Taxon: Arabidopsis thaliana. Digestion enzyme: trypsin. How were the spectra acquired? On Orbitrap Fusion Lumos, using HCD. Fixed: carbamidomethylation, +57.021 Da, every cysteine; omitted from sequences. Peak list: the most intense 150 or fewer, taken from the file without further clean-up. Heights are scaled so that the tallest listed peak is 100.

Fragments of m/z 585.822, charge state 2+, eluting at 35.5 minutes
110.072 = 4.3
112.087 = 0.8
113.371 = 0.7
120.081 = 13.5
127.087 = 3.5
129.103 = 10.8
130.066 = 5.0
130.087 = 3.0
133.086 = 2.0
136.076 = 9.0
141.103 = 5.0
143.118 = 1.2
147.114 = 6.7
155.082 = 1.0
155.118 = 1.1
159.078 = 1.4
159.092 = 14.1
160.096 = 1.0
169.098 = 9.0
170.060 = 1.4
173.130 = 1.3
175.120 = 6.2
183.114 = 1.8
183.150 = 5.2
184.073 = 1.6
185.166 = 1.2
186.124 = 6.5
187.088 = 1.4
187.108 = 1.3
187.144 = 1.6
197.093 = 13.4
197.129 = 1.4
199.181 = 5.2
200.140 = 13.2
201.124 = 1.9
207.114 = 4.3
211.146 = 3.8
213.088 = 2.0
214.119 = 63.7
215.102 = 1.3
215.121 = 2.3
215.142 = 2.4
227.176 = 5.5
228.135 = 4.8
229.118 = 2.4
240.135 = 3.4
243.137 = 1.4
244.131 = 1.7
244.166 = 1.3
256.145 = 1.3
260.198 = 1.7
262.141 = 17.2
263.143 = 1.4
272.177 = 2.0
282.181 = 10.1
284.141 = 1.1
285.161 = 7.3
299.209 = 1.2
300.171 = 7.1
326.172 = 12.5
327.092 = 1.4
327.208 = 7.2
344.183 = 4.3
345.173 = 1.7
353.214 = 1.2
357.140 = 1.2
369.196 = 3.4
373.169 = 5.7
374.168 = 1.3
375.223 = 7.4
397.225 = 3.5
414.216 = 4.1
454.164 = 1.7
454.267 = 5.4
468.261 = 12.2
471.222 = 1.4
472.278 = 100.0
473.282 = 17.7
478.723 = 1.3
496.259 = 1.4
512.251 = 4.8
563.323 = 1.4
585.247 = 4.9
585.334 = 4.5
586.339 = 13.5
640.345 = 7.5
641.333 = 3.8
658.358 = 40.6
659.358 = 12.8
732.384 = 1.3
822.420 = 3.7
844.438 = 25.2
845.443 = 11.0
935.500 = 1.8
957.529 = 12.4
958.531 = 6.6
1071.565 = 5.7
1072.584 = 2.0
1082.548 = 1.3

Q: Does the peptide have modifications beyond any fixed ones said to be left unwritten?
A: No, none to report.

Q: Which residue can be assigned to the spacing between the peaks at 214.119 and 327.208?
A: Observed difference: 113.089. Matching residue: leucine or isoleucine (L/I). Residue mass: 113.084.

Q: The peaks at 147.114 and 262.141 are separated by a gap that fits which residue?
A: The observed gap, 115.027, agrees with the residue mass of aspartate (D), 115.027.

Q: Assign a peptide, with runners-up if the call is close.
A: VNIWWPLDK - very high, 99%

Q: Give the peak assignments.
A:
y1-H2O: 129.103
y1-NH3: 130.087
y1: 147.114
imm W: 159.092
imm W 13C: 160.096
internal-PL-CO: 183.150
a2: 186.124
b2-NH3: 197.093
internal-NI-CO: 200.140
internal-LD-CO: 201.124
internal-PL: 211.146
b2: 214.119
b2 13C: 215.121
internal-NI: 228.135
internal-LD: 229.118
y2-H2O: 244.131
internal-WP-CO: 256.145
y2: 262.141
y2 13C: 263.143
internal-IW-CO: 272.177
internal-WP: 284.141
a3: 299.209
internal-IW: 300.171
internal-PLD: 326.172
b3: 327.208
internal-WW-CO: 345.173
internal-WW: 373.169
y3: 375.223
internal-WPL: 397.225
internal-NIW: 414.216
y4-H2O: 454.267
y4: 472.278
y4 13C: 473.282
b4-NH3: 496.259
internal-WPLD: 512.251
y5-H2O: 640.345
y5-NH3: 641.333
y5: 658.358
y5 13C: 659.358
y6: 844.438
y6 13C: 845.443
y7: 957.529
y7 13C: 958.531
y8: 1071.565

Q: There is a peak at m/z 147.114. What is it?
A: The peak at m/z 147.114 comes from y1, that is, the last residue (K), charge 1+.

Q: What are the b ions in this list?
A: b2 and b3.